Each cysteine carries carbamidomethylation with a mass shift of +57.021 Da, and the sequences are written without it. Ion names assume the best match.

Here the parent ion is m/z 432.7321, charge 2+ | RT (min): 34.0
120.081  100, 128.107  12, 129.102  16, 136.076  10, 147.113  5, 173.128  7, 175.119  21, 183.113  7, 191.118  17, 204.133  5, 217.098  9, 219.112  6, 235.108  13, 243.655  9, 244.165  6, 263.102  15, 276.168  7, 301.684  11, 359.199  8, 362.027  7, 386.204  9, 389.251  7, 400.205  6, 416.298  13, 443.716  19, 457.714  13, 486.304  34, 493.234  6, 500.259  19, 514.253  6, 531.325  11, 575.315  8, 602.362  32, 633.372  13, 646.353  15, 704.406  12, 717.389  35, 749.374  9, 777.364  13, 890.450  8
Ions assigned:
m/z 175.119: y1 +R
m/z 416.298: y3 +IK
m/z 531.325: y4 +D
m/z 602.362: y5 +A
m/z 301.684: y5 2+
m/z 717.389: y6 +D
m/z 359.199: y6 2+
m/z 263.102: b2 +FD
m/z 235.108: a2
m/z 120.081: F immonium
Candidate: FDADIKR, very high
Modified residues: none
Precursor error: -0.5 ppm
Termini: one end was not made by the enzyme
Order not fixed by the main ion series: I5-K6

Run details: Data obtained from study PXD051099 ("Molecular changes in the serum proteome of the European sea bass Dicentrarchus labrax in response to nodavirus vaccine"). The sample was obtained from Dicentrarchus labrax. Recorded for this sample: material: blood serum. Proteins were proteolysed with trypsin. Instrument for these spectra: Orbitrap Exploris 480.